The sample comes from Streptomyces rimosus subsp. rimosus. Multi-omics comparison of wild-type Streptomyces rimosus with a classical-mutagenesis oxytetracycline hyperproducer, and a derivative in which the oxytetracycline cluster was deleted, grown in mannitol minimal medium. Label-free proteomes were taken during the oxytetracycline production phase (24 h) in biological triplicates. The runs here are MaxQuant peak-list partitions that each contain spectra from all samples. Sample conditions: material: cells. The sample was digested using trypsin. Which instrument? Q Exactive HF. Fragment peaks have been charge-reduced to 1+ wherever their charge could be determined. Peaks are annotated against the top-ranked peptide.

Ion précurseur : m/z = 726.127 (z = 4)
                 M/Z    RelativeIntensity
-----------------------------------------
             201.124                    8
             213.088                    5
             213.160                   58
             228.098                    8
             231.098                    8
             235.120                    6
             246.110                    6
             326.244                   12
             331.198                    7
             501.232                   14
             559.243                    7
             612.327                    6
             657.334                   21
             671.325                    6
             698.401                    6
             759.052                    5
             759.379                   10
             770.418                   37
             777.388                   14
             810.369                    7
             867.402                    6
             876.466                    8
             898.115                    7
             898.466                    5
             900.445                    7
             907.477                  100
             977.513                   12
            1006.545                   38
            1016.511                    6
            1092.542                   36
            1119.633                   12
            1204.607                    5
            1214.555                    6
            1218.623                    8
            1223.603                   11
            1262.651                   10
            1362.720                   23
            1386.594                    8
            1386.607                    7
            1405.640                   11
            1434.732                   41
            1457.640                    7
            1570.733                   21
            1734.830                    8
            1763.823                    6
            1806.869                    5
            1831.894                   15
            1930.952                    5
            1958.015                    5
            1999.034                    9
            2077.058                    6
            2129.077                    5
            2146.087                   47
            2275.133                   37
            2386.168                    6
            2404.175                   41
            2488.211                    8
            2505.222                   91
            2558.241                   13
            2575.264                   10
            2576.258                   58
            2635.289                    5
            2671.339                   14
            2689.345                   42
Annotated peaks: {"213.09": "internal TE-H2O", "213.16": "b2", "231.10": "internal TE", "326.24": "b3", "501.23": "y5", "657.33": "y6", "759.05": "y21+++", "770.42": "y7", "907.48": "y8", "1006.55": "y9", "1119.63": "y10", "1362.72": "y13", "1958.02": "y18", "2129.08": "y20-NH3", "2146.09": "y20", "2275.13": "y21", "2386.17": "y22-H2O", "2404.18": "y22", "2488.21": "y23-NH3", "2505.22": "y23", "2558.24": "y24-H2O", "2576.26": "y24", "2671.34": "y25-H2O", "2689.35": "y25"}
Plausible peptides:
- LVLATEEGMQRPVDAGDIVHLRPAGQE (confidence 99%)
Molecular formula: C124H205N37O41S | Calculated monoisotopic mass: 2900.4814 Da | Explained intensity: 65% | Bonds covered: 14 of 26 | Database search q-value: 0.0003 | Organism: Streptomyces rimosus | Measured neutral mass: 2900.479 Da